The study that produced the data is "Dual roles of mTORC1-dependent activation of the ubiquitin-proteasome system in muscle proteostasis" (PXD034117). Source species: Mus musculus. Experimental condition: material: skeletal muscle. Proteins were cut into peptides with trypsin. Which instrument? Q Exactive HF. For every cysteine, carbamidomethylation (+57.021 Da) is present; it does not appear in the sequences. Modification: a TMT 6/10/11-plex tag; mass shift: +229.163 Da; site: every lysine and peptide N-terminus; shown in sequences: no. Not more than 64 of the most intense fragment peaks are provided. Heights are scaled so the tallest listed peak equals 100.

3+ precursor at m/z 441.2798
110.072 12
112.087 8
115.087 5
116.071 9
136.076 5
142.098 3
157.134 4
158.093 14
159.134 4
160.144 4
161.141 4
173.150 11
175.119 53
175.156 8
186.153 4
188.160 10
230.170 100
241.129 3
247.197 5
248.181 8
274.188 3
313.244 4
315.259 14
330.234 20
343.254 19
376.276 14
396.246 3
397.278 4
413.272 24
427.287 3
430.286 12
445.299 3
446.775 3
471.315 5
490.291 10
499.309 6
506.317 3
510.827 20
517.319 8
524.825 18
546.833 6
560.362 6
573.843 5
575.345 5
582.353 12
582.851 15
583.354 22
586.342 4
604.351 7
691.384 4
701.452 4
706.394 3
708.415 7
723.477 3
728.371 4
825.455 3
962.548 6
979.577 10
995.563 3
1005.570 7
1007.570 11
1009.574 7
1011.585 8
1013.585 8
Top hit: LSSSSKVR
Assignment confidence: 0.99
Intensity explained: 47%
Bonds covered: 7 of 7
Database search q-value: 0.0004
Protein match: Obscurin (Obscn, A2AAJ9)
Order taken from the database: none
Peak identities:
112.087	Imm-R-NH3
158.093	y1-NH3
175.119	y1
230.170	whole tag
274.188	y2
315.259	a1
343.254	b1
430.286	b2
446.775	y6++
490.291	y7++
499.309	b3-H2O
517.319	b3
524.825	b6++
586.342	b4-H2O
604.351	b4
691.384	b5
701.452	y4-NH3
962.548	y7-NH3
979.577	y7